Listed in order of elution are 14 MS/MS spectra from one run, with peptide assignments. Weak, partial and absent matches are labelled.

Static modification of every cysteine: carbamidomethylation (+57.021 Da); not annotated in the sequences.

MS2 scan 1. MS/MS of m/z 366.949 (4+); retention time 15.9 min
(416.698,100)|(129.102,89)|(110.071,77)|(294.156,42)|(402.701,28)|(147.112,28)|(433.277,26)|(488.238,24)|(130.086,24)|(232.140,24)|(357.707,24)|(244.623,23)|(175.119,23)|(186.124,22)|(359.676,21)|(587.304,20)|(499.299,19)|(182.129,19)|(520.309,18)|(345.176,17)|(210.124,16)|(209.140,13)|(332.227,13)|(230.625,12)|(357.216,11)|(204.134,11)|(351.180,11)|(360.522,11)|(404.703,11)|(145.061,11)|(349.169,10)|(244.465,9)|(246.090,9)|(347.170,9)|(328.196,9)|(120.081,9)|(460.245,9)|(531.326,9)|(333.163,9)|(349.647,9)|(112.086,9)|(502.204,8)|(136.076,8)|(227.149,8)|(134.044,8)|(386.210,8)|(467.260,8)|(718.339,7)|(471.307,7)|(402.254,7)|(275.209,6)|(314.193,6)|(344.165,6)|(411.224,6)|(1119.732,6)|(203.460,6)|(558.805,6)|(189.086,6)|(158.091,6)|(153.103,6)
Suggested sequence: HNVHVMNISTGKK
Probability: 99%
Other contenders: n/a
Formula: C62H105N21O18S; Order not fixed by the main ion series: H1-V3
Ion assignments: 110.071 is imm. H; 129.102 is y1-H2O+; 130.086 is y1-NH3+; 147.112 is y1+; 186.124 is int. GK; 189.086 is int. ST; 244.623 is b4++; 246.090 is int. MN; 275.209 is y2+; 294.156 is b5++; 332.227 is y3+; 333.163 is b3-H2O+; 351.180 is b3+; 359.676 is b6++; 416.698 is b7++; 433.277 is y4+; 460.245 is a4+; 488.238 is b4+; 520.309 is y5+; 587.304 is b5+; 718.339 is b6+

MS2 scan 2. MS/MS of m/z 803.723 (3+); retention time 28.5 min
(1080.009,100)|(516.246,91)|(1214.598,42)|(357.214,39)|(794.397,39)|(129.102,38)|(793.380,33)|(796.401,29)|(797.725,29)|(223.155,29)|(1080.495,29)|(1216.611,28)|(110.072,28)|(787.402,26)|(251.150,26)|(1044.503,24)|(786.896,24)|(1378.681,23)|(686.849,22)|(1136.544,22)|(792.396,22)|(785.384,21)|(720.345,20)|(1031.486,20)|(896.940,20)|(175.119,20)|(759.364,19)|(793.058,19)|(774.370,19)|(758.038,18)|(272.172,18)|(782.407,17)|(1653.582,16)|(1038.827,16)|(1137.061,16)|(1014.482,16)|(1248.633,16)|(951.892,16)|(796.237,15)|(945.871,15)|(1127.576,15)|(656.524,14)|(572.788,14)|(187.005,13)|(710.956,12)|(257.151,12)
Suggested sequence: HLATGHYLAAEVDPDQDASRSR
Probability: 90%
Other contenders: n/a
Formula: C101H157N33O36; Order not fixed by the main ion series: A3-D13, P14-S21
Ion assignments: 110.072 is imm. H; 175.119 is y1+; 223.155 is a2+; 251.150 is b2+; 516.246 is y9++; 720.345 is y20+++; 758.038 is y21+++; 797.725 is p-H2O+++; 1031.486 is y9+; 1080.009 is y20++; 1136.544 is y21++; 1378.681 is b13+

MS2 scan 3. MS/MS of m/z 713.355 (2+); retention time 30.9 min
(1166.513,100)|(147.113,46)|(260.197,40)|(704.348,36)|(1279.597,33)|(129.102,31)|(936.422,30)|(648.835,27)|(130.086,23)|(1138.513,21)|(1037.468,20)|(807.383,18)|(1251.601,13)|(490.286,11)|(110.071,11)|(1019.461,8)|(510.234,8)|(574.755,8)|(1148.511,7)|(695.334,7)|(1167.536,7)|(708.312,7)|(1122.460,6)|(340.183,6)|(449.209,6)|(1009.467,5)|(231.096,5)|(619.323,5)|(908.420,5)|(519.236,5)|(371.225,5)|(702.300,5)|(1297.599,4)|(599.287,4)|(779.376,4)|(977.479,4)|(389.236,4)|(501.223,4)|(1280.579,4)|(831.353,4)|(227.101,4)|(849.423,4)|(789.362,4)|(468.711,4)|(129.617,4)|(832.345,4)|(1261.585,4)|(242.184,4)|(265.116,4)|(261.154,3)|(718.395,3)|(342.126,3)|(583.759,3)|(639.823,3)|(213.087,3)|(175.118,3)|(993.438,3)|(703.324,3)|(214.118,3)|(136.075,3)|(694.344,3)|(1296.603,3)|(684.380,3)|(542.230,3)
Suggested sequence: EYRQMVETELK
Probability: 99%
Other contenders: n/a
Formula: C61H100N16O21S; Order not fixed by the main ion series: Y2-R3
Ion assignments: 129.102 is y1-H2O+; 130.086 is y1-NH3+; 136.075 is imm. Y; 147.113 is y1+; 213.087 is int. ET-H2O; 231.096 is int. ET; 242.184 is y2-H2O+; 260.197 is y2+; 265.116 is a2+; 371.225 is y3-H2O+; 389.236 is y3+; 449.209 is b3+; 468.711 is b7++; 490.286 is y4+; 510.234 is b8-H2O++; 519.236 is b8++; 574.755 is b9-H2O++; 583.759 is b9++; 619.323 is y5+; 639.823 is y10-H2O++; 648.835 is y10++; 704.348 is p-H2O++; 708.312 is b5+; 718.395 is y6+; 789.362 is b6-H2O+; 807.383 is b6+; 849.423 is y7+; 908.420 is a7+; 936.422 is b7+; 977.479 is y8+; 1009.467 is a8+; 1019.461 is b8-H2O+; 1037.468 is b8+; 1138.513 is a9+; 1148.511 is b9-H2O+; 1166.513 is b9+; 1251.601 is a10+; 1261.585 is b10-H2O+; 1279.597 is b10+

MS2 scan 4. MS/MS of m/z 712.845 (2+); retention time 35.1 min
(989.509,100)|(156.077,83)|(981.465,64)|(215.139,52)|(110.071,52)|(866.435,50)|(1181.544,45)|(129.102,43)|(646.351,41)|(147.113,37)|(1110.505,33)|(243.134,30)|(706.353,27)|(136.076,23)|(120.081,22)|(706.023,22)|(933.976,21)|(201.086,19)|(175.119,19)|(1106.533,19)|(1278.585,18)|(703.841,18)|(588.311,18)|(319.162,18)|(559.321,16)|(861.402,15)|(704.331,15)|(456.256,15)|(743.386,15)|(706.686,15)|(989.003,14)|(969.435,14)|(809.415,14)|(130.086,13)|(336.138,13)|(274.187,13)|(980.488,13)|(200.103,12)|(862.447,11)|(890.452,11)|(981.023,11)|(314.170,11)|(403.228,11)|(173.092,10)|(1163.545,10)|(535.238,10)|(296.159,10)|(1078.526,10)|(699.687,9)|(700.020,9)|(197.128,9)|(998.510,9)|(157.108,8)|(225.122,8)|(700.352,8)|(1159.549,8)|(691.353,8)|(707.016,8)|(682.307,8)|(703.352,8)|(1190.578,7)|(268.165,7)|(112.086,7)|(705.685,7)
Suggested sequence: RAIDGVMFSEGDK
Probability: 95%
Other contenders: n/a
Formula: C60H97N17O21S; Protein match: Neural cell adhesion molecule 2 (Ncam2, O35136); Order not fixed by the main ion series: R1-D4, G5-M7, S9-E10
Ion assignments: 112.086 is imm. R-NH3; 120.081 is imm. F; 129.102 is y1-H2O+; 130.086 is y1-NH3+; 147.113 is y1+; 319.162 is y3+; 456.256 is b4+; 535.238 is y5+; 682.307 is y6+; 703.841 is p-H2O++; 704.331 is p-NH3++; 743.386 is b7+; 890.452 is b8+; 969.435 is y9+; 1106.533 is b10+; 1163.545 is b11+; 1278.585 is b12+
Probable co-eluting peptide: ELAEDGYSGVEVR [z=2] - 175.119 is y1+; 243.134 is b2+; 274.187 is y2+; 314.170 is b3+; 403.228 is y3+; 559.321 is y5+; 646.351 is y6+; 809.415 is y7+; 866.435 is y8+; 981.465 is y9+; 1110.505 is y10+; 1181.544 is y11+

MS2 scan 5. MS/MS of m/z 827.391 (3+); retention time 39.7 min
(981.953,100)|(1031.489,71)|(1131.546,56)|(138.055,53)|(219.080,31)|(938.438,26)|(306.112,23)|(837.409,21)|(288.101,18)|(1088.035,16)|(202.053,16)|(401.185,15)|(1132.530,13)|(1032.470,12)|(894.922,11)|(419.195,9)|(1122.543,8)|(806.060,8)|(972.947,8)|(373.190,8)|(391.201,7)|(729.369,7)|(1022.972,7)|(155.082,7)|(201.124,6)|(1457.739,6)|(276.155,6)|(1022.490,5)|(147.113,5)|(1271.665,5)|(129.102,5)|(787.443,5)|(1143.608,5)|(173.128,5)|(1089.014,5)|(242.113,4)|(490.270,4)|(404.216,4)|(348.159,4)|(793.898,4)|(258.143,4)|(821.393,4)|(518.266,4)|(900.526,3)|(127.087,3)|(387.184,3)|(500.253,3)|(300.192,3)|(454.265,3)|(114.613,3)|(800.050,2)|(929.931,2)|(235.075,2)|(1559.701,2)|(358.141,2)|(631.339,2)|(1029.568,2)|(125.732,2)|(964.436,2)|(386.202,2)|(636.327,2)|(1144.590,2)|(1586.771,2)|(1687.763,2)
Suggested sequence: AM[Oxidation]SLVSSDSEGEQNELRNLQEK
Probability: 99%
Other contenders: n/a
Formula: C99H166N30O42S; Order not fixed by the main ion series: A1-M2, G11-E12, N18-L19
Ion assignments: 129.102 is y1-H2O+; 147.113 is y1+; 155.082 is b2-CH4SO+; 173.128 is int. SL-CO; 201.124 is int. SL; 219.080 is b2+; 235.075 is int. M[Oxidation]S; 242.113 is b3-CH4SO+; 258.143 is y2-H2O+; 276.155 is y2+; 288.101 is b3-H2O+; 300.192 is int. SLV; 306.112 is b3+; 348.159 is int. M[Oxidation]SL; 386.202 is y3-H2O+; 387.184 is y3-NH3+; 391.201 is a4+; 401.185 is b4-H2O+; 404.216 is y3+; 419.195 is b4+; 454.265 is b5-CH4SO+; 490.270 is a5+; 500.253 is b5-H2O+; 518.266 is b5+; 631.339 is y5+; 729.369 is y12++; 787.443 is y6+; 793.898 is y13++; 806.060 is p-CH4SO+++; 821.393 is p-H2O+++; 837.409 is y14++; 894.922 is y15++; 900.526 is y7+; 929.931 is y16-NH3++; 938.438 is y16++; 972.947 is y17-H2O++; 981.953 is y17++; 1022.490 is y18-H2O++; 1022.972 is y18-NH3++; 1029.568 is y8+; 1031.489 is y18++; 1088.035 is y19++; 1122.543 is y20-H2O++; 1131.546 is y20++; 1143.608 is y9+; 1271.665 is y10+; 1457.739 is y12+; 1586.771 is y13+

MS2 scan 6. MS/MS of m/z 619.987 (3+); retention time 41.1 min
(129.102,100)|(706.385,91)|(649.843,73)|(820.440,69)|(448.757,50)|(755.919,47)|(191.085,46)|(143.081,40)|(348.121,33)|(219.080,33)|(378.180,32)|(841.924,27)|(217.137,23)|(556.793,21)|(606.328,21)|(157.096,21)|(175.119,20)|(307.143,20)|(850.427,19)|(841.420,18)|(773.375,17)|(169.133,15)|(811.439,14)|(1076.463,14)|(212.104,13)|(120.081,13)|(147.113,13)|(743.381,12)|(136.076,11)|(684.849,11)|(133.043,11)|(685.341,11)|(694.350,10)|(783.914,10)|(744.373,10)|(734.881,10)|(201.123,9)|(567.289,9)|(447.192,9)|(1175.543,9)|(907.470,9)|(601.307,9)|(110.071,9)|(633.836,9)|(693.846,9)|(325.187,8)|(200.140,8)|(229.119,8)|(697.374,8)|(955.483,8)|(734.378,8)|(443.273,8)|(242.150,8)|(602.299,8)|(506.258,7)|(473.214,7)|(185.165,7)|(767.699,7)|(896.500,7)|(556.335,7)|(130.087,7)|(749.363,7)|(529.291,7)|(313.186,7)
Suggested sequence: SMEVLSVTDGGSPVPARR
Probability: 90%
Other contenders: n/a
Formula: C77H132N24O27S; Order not fixed by the main ion series: S1-M2, T8-D9, G10-R17
Ion assignments: 175.119 is y1+; 191.085 is a2+; 201.123 is int. LS; 219.080 is b2+; 229.119 is int. EV; 348.121 is b3+; 447.192 is b4+; 448.757 is y9++; 556.793 is y11++; 606.328 is y12++; 649.843 is y13++; 697.374 is y14-H2O++; 706.385 is y14++; 755.919 is y15++; 811.439 is y16-H2O++; 820.440 is y16++; 896.500 is y9+

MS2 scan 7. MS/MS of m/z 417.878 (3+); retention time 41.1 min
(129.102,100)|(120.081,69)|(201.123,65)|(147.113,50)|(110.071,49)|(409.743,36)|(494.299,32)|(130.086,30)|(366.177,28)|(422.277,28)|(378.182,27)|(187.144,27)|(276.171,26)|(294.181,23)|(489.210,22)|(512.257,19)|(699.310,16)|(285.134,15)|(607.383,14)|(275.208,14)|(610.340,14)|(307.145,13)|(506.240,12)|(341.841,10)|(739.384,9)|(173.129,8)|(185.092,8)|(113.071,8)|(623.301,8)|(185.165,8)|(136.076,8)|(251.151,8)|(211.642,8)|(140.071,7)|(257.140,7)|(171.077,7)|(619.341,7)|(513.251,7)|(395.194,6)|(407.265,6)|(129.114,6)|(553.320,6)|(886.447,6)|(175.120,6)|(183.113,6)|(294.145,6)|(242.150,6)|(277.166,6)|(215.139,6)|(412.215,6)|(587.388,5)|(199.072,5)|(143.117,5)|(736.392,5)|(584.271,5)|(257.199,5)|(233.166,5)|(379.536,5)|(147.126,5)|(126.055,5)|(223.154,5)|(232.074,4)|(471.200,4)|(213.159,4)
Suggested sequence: DLHFEGMFKK
Probability: 99%
Other contenders: n/a
Formula: C58H86N14O15S; Order not fixed by the main ion series: none
Ion assignments: 110.071 is imm. H; 120.081 is imm. F; 129.102 is y1-H2O+; 130.086 is y1-NH3+; 147.113 is y1+; 201.123 is a2+; 211.642 is y3++; 223.154 is int. LH-CO; 251.151 is int. LH; 257.140 is int. HF-CO; 257.199 is y2-H2O+; 275.208 is y2+; 276.171 is int. FK; 277.166 is y4++; 285.134 is int. HF; 341.841 is y8+++; 366.177 is b3+; 379.536 is y9+++; 422.277 is y3+; 471.200 is int. HFEG; 489.210 is b8++; 512.257 is y8++; 513.251 is b4+; 553.320 is y4+; 610.340 is y5+; 699.310 is b6+; 739.384 is y6+; 886.447 is y7+

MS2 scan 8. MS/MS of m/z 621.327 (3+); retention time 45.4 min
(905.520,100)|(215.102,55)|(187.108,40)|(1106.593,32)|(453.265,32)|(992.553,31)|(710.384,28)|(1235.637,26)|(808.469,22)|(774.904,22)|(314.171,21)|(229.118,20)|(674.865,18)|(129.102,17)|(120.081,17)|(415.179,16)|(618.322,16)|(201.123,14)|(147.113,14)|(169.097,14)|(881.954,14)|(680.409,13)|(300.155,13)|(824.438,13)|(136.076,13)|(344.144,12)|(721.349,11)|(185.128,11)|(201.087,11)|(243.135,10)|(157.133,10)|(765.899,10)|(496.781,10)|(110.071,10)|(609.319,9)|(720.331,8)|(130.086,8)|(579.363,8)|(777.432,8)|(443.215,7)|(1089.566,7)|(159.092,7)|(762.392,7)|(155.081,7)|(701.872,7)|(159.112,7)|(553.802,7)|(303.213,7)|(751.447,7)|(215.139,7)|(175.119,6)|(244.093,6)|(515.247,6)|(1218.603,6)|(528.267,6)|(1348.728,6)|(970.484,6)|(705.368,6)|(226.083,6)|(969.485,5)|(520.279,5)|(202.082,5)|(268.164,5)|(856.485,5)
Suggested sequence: VDVEALENSPGATYIRK
Probability: 99%
Other contenders: n/a
Formula: C81H132N22O28; Protein match: Signal recognition particle subunit SRP72 (Srp72, F8VQC1); Order not fixed by the main ion series: Y14-I15
Ion assignments: 129.102 is y1-H2O+; 130.086 is y1-NH3+; 136.076 is imm. Y; 147.113 is y1+; 155.081 is int. PG; 157.133 is int. AL-CO; 185.128 is int. AL; 187.108 is a2+; 201.087 is int. EA; 201.123 is int. VE-CO; 202.082 is int. NS; 215.102 is b2+; 215.139 is int. LE-CO; 226.083 is int. EN-H2O; 229.118 is int. VE; 243.135 is int. LE; 244.093 is int. EN; 300.155 is int. VEA; 303.213 is y2+; 314.171 is b3+; 344.144 is int. DVE; 443.215 is b4+; 453.265 is y8++; 496.781 is y9++; 553.802 is y10++; 579.363 is y4+; 609.319 is b6-H2O+; 618.322 is y11++; 674.865 is y12++; 680.409 is y5+; 701.872 is y13-NH3++; 710.384 is y13++; 751.447 is y6+; 765.899 is y14-H2O++; 774.904 is y14++; 808.469 is y7+; 824.438 is y15++; 881.954 is y16++; 905.520 is y8+; 992.553 is y9+; 1089.566 is y10-NH3+; 1106.593 is y10+; 1218.603 is y11-NH3+; 1235.637 is y11+; 1348.728 is y12+

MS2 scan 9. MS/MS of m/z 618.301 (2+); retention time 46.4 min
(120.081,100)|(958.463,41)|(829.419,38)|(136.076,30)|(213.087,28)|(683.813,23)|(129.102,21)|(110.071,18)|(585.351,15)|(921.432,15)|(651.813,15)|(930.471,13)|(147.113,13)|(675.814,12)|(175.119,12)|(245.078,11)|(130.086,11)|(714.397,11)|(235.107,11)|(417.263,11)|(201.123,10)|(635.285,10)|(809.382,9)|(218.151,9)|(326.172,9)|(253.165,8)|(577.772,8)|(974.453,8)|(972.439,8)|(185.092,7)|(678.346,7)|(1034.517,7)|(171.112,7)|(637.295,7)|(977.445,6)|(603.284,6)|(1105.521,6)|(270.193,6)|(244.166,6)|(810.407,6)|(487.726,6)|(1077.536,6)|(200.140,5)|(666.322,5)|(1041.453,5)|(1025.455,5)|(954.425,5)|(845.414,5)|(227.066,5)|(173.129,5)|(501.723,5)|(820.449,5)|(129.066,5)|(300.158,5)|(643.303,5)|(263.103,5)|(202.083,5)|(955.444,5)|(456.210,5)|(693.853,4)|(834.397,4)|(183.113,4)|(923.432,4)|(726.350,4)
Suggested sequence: NSLSEEIANMK
Probability: 90%
Other contenders: n/a
Formula: C50H86N14O20S; Order not fixed by the main ion series: N1-S2, E5-M10
Ion assignments: 129.102 is y1-H2O+; 130.086 is y1-NH3+; 147.113 is y1+; 202.083 is b2+; 834.397 is y7+; 921.432 is y8+; 1034.517 is y9+
Probable co-eluting peptide: LRFPAEDEFPDLSSHNNHM[Oxidation]AK [z=4] - 218.151 is y2+; 270.193 is b2+; 417.263 is b3+; 585.351 is b5+; 714.397 is b6+; 829.419 is b7+; 954.425 is y8+; 958.463 is b8+; 1041.453 is y9+

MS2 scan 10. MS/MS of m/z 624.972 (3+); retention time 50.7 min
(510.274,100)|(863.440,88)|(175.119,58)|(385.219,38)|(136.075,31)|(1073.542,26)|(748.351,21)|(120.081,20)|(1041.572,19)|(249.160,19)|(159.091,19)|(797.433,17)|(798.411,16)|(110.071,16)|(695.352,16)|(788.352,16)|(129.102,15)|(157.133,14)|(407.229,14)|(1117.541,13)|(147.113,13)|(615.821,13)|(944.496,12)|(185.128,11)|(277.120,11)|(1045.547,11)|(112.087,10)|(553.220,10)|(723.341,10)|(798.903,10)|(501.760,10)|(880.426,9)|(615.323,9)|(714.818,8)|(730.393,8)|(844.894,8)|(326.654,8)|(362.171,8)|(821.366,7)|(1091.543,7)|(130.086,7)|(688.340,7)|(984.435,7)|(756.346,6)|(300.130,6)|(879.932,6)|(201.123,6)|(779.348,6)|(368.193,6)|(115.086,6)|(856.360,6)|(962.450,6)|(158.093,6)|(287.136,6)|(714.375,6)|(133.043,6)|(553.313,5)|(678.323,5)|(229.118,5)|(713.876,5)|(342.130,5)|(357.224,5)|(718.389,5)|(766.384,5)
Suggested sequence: LAIFTDDIKM[Oxidation]DSQMTK
Probability: 60%
Other contenders: LAIFTDDIKMDSQM[Oxidation]TK (confidence 30%)
Ion assignments for the first candidate: 120.081 is imm. F; 129.102 is y1-H2O+; 130.086 is y1-NH3+; 147.113 is y1+; 157.133 is a2+; 185.128 is b2+; 362.171 is y3-NH3+; 714.818 is y12++; 779.348 is y13-H2O++; 788.352 is y13++; 844.894 is y14++; 856.360 is y7+; 984.435 is y8+

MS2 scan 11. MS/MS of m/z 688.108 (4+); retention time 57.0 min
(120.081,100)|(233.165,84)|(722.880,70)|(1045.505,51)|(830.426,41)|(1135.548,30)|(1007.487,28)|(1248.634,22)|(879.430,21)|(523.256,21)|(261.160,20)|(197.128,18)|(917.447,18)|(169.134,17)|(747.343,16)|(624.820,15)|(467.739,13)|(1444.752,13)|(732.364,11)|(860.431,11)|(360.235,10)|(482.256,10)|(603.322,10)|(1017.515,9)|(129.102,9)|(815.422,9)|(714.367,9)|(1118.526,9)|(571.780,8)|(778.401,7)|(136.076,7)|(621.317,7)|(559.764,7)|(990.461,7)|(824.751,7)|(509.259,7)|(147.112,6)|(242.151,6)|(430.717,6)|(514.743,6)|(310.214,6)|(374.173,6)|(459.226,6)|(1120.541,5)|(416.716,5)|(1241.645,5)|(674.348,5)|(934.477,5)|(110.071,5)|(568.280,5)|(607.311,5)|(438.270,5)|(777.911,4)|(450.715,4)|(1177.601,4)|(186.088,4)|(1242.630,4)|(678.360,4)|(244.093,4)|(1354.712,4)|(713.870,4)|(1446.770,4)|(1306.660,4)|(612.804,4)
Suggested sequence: FLPYRDTNLGQPVIQQFEQDGRK
Probability: 99%
Other contenders: n/a
Formula: C123H189N35O37; Protein match: Tissue factor (F3, P20352); Order not fixed by the main ion series: F1-L2, P3-N8, Q19-D20, G21-R22
Ion assignments: 120.081 is imm. F; 129.102 is y1-H2O+; 136.076 is imm. Y; 147.112 is y1+; 169.134 is int. PV-CO; 186.088 is int. GQ; 197.128 is int. PV; 233.165 is a2+; 242.151 is int. IQ; 244.093 is int. QD; 261.160 is b2+; 310.214 is int. PVI; 360.235 is y3+; 438.270 is int. QPVI; 482.256 is y12+++; 559.764 is y9-NH3++; 568.280 is y9++; 603.322 is y5+; 624.820 is y10++; 674.348 is y11++; 713.870 is y12-H2O++; 722.880 is y12++; 732.364 is y6+; 747.343 is int. PYRDTN; 777.911 is y13-H2O++; 778.401 is y13-NH3++; 815.422 is y14++; 830.426 is y21+++; 879.430 is y7+; 990.461 is b8-NH3+; 1007.487 is b8+; 1118.526 is y9-NH3+; 1135.548 is y9+; 1177.601 is b10+; 1248.634 is y10+; 1444.752 is y12+

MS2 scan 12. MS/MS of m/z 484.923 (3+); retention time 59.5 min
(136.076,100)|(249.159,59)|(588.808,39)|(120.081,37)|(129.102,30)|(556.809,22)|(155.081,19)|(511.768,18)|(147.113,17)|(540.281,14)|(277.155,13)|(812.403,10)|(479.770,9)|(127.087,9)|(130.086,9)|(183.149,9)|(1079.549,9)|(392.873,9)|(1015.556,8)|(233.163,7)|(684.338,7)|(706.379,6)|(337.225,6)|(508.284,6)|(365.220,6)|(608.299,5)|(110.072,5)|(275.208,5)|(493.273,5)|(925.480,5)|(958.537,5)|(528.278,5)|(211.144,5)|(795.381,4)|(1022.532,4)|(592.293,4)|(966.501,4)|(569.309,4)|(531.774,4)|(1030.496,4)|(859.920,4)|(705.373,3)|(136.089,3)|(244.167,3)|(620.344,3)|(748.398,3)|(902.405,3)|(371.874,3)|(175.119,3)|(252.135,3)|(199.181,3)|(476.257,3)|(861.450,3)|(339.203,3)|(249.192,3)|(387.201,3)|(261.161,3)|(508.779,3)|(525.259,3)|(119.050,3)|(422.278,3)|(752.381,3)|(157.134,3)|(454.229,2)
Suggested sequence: YLPGPLQDM[Oxidation]FKK
Probability: 99%
Other contenders: n/a
Formula: C68H105N15O18S; Order not fixed by the main ion series: Y1-L2
Ion assignments: 120.081 is imm. F; 127.087 is int. PG-CO; 129.102 is y1-H2O+; 130.086 is y1-NH3+; 136.076 is imm. Y; 147.113 is y1+; 155.081 is int. PG; 183.149 is int. LP-CO; 211.144 is int. LP; 249.159 is a2+; 252.135 is int. PGP; 275.208 is y2+; 277.155 is b2+; 339.203 is int. PLQ; 365.220 is int. LPGP; 392.873 is y10+++; 422.278 is y3+; 454.229 is int. PLQD; 479.770 is y8-CH4SO++; 493.273 is int. PGPLQ; 508.284 is y9-CH4SO++; 511.768 is y8++; 528.278 is b5+; 531.774 is y9-NH3++; 540.281 is y9++; 556.809 is y10-CH4SO++; 569.309 is y4+; 588.808 is y10++; 608.299 is int. PGPLQD; 620.344 is y5-CH4SO+; 684.338 is y5+; 748.398 is y6-CH4SO+; 795.381 is y6-NH3+; 812.403 is y6+; 925.480 is y7+; 958.537 is y8-CH4SO+; 1015.556 is y9-CH4SO+; 1022.532 is y8+; 1079.549 is y9+

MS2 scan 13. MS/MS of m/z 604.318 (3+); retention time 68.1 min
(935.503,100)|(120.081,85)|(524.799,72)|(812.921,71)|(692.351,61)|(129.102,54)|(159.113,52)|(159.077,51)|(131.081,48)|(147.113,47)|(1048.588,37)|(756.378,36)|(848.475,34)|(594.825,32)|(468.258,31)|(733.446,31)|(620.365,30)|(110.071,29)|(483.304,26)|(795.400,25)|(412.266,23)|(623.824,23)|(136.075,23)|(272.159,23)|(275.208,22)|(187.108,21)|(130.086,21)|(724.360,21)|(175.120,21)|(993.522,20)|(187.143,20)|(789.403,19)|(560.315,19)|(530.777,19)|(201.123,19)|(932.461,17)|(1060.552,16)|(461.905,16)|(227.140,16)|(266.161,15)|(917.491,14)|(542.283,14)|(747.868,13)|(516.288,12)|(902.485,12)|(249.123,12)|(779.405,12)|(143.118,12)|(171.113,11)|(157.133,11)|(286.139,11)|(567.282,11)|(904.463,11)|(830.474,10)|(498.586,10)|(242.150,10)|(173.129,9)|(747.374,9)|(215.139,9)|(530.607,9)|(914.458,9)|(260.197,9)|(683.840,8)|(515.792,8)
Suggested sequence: SVLQHLEMELNRWR
Probability: 90%
Other contenders: n/a
Formula: C79H127N25O22S; Order not fixed by the main ion series: S1-V2, E7-W13
Ion assignments: 110.071 is imm. H; 159.113 is a2+; 175.120 is y1+; 187.108 is b2+; 542.283 is y12+++; 567.282 is y8++; 623.824 is y9++; 683.840 is y10-NH3++; 692.351 is y10++; 747.374 is y11-H2O++; 747.868 is y11-NH3++; 756.378 is y11++; 812.921 is y12++

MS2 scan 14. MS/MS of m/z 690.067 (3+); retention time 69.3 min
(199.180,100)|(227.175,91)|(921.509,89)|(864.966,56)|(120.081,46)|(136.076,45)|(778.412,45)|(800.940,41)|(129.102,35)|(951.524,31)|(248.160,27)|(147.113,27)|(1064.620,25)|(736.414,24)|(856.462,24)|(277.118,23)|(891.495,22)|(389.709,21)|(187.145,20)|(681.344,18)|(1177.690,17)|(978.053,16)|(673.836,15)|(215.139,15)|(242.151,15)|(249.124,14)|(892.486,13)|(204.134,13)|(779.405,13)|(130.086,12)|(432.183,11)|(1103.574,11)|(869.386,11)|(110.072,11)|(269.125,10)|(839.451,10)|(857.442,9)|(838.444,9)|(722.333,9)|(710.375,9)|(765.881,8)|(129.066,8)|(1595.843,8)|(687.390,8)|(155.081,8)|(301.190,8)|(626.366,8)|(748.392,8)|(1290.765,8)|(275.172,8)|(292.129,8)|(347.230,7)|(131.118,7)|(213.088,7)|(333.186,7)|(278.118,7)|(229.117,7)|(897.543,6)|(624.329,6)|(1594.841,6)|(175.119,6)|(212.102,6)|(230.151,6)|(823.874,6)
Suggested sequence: LLLQEVRLPDLPGNYVTK
Probability: 99%
Other contenders: n/a
Formula: C95H158N24O27; Protein match: Pregnancy zone protein (Pzp, Q61838); Order not fixed by the main ion series: V6-L8, P9-D10, P12-G13, N14-Y15
Ion assignments: 129.102 is y1-H2O+; 130.086 is y1-NH3+; 136.076 is imm. Y; 147.113 is y1+; 155.081 is int. PG; 199.180 is a2+; 213.088 is int. PD; 227.175 is b2+; 229.117 is int. EV; 230.151 is y2-H2O+; 242.151 is int. LQ; 248.160 is y2+; 269.125 is int. PGN; 347.230 is y3+; 389.709 is y7++; 624.329 is y5+; 736.414 is y13++; 778.412 is y7+; 800.940 is y14++; 856.462 is y15-NH3++; 864.966 is y15++; 891.495 is y8+; 921.509 is y16++; 978.053 is y17++; 1103.574 is y10+; 1177.690 is b10+; 1290.765 is b11+

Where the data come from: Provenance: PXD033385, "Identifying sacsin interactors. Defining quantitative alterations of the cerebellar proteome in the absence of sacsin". The study covers Homo sapiens and Mus musculus. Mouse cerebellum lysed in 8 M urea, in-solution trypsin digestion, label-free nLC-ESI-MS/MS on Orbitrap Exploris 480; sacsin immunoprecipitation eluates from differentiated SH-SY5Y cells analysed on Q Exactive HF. Conditions of this sample: strain: C57BL/6; material: cerebellum; genotype: wild type; extract: whole tissue lysate (8 M urea); method: Orbitrap Exploris 480. Cleaved with trypsin. The technique used to fragment the peptides was HCD.